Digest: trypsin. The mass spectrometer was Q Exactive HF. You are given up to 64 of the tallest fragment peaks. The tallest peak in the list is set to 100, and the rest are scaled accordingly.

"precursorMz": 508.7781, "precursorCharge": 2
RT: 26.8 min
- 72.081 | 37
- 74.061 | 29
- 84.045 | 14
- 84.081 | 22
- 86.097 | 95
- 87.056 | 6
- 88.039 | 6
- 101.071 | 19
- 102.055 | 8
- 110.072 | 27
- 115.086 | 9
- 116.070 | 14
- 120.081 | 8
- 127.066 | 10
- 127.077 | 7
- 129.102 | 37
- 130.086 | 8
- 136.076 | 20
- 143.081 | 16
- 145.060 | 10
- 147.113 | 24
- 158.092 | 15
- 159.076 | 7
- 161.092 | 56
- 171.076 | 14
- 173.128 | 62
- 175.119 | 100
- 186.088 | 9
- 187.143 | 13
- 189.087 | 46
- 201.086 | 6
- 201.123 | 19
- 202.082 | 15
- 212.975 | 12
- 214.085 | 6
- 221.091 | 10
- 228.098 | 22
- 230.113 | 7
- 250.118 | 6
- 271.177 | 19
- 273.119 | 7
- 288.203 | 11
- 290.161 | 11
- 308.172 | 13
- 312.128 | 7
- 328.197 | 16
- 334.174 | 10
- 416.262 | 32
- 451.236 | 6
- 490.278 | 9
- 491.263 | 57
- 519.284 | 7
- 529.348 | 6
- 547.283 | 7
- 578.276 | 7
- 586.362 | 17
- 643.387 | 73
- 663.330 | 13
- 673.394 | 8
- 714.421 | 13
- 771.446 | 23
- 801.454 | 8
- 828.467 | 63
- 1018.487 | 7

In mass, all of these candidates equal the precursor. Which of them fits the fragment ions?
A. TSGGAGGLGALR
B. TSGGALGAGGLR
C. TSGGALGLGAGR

A.

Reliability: 0.99
Marked peaks: {"175.119": "y1", "86.097": "imm(L/I)", "643.387": "y7", "828.467": "y10", "161.092": "a2", "189.087": "b2", "416.262": "y4", "74.061": "a1", "771.446": "y9", "228.098": "b3-H2O", "271.177": "y2-NH3", "586.362": "y6", "158.092": "y1-NH3", "202.082": "int SGG", "171.076": "b2-H2O", "714.421": "y8", "288.203": "y2", "145.060": "int SG", "186.088": "int GGA", "273.119": "int SGGA", "529.348": "y5"}